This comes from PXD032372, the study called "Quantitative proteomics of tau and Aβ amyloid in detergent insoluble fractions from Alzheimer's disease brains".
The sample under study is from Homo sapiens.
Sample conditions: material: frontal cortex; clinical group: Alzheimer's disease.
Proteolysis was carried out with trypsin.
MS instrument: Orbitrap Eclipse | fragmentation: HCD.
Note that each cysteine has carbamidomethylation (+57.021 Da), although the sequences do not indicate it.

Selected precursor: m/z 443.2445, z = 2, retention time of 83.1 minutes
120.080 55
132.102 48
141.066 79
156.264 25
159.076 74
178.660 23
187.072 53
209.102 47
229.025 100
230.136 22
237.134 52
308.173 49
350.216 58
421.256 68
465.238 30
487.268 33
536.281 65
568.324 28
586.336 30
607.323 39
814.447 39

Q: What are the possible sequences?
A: ADIVHAFL 0.99

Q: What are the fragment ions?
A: 159.076 a2, 421.256 internal IVHA, 536.281 b5, 350.216 y6²⁺, 120.080 imm F, 187.072 b2, 237.134 internal VH, 308.173 internal VHA, 132.102 y1, 209.102 internal HA, 607.323 b6, 814.447 y7, 487.268 y4, 586.336 y5